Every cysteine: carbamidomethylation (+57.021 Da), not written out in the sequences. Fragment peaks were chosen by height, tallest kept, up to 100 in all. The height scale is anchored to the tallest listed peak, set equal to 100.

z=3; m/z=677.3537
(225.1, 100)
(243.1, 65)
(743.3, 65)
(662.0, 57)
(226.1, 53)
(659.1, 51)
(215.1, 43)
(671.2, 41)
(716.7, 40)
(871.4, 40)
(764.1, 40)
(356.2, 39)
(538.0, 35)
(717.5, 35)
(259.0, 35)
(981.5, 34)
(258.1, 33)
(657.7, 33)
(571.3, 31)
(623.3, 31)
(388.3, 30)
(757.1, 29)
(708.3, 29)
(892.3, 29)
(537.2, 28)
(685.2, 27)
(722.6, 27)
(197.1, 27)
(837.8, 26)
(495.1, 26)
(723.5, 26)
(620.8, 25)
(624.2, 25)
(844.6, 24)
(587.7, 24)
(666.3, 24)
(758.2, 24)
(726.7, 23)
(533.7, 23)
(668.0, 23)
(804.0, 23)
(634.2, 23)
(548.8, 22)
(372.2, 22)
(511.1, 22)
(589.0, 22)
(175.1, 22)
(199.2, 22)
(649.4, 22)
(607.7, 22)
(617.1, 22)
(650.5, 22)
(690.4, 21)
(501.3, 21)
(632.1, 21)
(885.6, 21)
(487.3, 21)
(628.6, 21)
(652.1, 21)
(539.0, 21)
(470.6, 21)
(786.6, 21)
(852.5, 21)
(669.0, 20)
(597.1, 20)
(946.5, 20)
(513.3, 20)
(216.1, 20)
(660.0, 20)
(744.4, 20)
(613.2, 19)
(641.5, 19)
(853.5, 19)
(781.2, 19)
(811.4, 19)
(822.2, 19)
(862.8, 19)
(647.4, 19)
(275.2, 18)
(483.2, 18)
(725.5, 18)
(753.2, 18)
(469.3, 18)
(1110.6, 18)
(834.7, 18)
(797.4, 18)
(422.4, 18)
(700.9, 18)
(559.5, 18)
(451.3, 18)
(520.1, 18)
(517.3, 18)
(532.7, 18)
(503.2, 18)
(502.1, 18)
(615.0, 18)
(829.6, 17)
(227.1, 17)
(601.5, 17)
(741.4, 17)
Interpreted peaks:
- 215.1: a2+
- 225.1: b2-H2O+
- 243.1: b2+
- 275.2: y2+
- 356.2: b3+
- 388.3: y3+
- 517.3: y4+
- 716.7: y12++
- 743.3: y6+
- 744.4: y6+ M+1
- 781.2: y13++
- 822.2: b14++
- 844.6: y7+
Ranking:
1) (+42.01)-SLLNKPKSEM(+15.99)TPEELQK 0.99
Modified residues: acetylation on the N-terminus and oxidation on M10
Formula: C87H148N22O31S
Calculated monoisotopic mass: 2029.0402 Da
Precursor mass error: -0.4 ppm
Backbone bonds with an ion: 9 of 16
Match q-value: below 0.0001
Protein match: Small nuclear ribonucleoprotein Sm D2 (Snrpd2, P62317)
Residues: 2-18
Species: Mus musculus
Observed mass: 2029.039 Da
Order taken from the database: S1-L2, P6-M10, P12-E13, Q16-K17

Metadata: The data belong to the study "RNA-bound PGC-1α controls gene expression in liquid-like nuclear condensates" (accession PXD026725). The material is from Mus musculus. The proteins underwent trypsin digestion. MS2 resolution: low (0.5 m/z tolerance).